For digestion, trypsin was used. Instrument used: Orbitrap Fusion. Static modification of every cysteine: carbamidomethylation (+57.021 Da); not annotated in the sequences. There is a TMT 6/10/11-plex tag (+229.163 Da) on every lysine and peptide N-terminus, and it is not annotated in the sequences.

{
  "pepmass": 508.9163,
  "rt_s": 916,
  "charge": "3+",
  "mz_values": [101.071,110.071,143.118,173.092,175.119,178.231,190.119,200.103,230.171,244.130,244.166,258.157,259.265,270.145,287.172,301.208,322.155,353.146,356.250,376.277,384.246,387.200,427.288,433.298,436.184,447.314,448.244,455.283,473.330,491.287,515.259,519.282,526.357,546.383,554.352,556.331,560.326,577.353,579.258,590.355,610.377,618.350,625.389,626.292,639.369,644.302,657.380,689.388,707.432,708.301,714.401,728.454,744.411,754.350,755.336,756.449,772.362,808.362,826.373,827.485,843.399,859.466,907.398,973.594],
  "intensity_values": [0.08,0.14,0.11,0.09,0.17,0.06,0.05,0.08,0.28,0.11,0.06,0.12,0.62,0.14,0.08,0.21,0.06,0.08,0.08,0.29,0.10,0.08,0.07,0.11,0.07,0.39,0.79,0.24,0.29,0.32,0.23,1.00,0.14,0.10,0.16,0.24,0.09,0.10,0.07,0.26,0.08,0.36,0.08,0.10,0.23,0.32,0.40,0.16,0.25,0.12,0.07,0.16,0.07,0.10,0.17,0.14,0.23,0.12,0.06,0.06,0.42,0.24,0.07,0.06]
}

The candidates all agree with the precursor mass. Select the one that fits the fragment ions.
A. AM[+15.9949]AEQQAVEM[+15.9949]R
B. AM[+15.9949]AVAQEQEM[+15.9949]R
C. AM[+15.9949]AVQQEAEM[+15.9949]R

B, sequence AM[+15.9949]AVAQEQEM[+15.9949]R.

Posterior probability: 0.99
Fragment ions: 101.071 imm(Q), 175.119 y(1), 230.171 whole tag, 258.157 y(2)-CH4SO, 301.208 b(1), 322.155 y(2), 384.246 b(2)-CH4SO, 387.200 y(3)-CH4SO, 448.244 b(2), 455.283 b(3)-CH4SO, 491.287 a(3), 515.259 y(4)-CH4SO, 519.282 b(3), 554.352 b(4)-CH4SO, 579.258 y(4), 590.355 a(4), 618.350 b(4), 625.389 b(5)-CH4SO, 644.302 y(5)-CH4SO, 689.388 b(5), 708.301 y(5), 772.362 y(6)-CH4SO, 843.399 y(7)-CH4SO, 907.398 y(7)